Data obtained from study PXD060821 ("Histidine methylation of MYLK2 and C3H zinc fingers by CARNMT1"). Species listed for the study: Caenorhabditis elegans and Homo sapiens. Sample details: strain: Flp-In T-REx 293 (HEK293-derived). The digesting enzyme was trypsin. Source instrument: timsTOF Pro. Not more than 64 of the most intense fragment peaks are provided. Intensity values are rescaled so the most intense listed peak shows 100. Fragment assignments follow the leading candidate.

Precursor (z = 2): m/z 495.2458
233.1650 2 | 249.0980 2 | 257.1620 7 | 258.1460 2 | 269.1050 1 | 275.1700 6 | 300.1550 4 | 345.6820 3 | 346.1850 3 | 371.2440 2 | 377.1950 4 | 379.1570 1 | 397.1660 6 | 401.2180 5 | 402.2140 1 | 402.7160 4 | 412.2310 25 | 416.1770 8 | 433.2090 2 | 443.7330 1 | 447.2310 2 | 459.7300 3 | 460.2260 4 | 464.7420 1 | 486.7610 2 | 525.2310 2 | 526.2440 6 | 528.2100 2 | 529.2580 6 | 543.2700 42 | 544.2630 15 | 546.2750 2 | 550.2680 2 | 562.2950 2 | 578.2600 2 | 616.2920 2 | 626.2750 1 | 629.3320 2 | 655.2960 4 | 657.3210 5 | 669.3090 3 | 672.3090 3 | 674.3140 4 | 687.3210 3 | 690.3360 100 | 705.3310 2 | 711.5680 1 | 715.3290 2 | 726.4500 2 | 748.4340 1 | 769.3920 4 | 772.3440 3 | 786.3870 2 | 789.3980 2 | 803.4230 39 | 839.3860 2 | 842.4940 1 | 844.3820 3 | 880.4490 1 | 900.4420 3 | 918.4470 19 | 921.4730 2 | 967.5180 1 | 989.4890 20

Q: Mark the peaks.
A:
690.3360 → y5
543.2700 → y4
803.4230 → y6
412.2310 → y3
989.4890 → prec
918.4470 → y7
416.1770 → int(FMH)
257.1620 → y2-H2O
397.1660 → int(MHQ)
526.2440 → y4-NH3
529.2580 → int(LFMH)
275.1700 → y2
300.1550 → b3
459.7300 → y7++
900.4420 → y7-H2O
715.3290 → b6
258.1460 → y2-NH3
447.2310 → b4
786.3870 → y6-NH3
550.2680 → a5
578.2600 → b5
402.2140 → y6++
269.1050 → int(MH)

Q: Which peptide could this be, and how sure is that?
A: ADLFMHQK, almost certain

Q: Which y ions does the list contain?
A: y2, y3, y4, y5, y6 and y7.